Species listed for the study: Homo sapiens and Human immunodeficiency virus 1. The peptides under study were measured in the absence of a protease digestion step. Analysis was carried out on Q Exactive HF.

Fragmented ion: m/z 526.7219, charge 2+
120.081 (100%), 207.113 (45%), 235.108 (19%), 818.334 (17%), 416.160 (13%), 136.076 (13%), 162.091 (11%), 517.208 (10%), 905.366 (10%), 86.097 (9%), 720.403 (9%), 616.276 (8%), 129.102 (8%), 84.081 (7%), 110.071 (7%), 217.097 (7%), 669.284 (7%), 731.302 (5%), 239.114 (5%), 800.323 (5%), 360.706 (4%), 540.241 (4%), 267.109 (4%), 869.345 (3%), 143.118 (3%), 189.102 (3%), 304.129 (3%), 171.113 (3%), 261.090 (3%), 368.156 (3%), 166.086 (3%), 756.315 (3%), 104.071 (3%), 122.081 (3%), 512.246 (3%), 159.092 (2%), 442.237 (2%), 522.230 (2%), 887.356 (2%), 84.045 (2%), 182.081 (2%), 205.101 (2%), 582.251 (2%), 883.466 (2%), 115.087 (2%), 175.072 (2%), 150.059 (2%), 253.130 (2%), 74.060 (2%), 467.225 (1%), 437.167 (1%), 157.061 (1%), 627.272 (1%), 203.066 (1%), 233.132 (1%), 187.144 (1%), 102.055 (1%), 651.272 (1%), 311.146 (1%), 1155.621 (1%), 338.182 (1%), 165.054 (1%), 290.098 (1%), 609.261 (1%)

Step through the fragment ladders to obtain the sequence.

Neutral mass 1051.429 Da (precursor m/z 526.7219, 2+).

y fragments, read from the C-terminus, starting with one water and one proton (19.018):
y1 150.059: +131.041 = M
y3 416.160: +266.101 = maybe E + H; order not shown
y4 517.208: +101.048 = T
y5 616.276: +99.068 = V
y6 731.302: +115.026 = D
y7 818.334: +87.032 = S
y8 905.366: +87.032 = S
The last y ion falls 147.07 short of MH+, which corresponds to F

The b ladder begins at 1.007 (a proton) and is read from the N-terminus:
b2 235.108: +234.101 = maybe A + Y, or F + S, or H + P; order not shown
b4 437.167: +202.059 = maybe A + M, or C + V, or D + S; order not shown

Together the steps give FSSDVT(266.101 Da)M, with each open stretch written as its mass.

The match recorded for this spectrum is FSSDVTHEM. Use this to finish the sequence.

266.101 = HE (calculated 266.102)
Peptide mass: 1051.428 Da (calculated).

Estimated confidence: 99%
Annotated peaks:
74.060	immonium T
84.045	immonium E-H2O
102.055	immonium E
110.071	immonium H
120.081	immonium F
150.059	y1
157.061	internal SS-H2O
175.072	internal SS
203.066	internal SD
207.113	a2
217.097	b2-H2O
235.108	b2
239.114	internal TH
261.090	y2-H2O
267.109	internal HE
290.098	internal SSD
304.129	b3-H2O
338.182	internal VTH
368.156	internal THE
416.160	y3
437.167	b4
467.225	internal VTHE
517.208	y4
616.276	y5
731.302	y6
800.323	y7-H2O
818.334	y7
887.356	y8-H2O
905.366	y8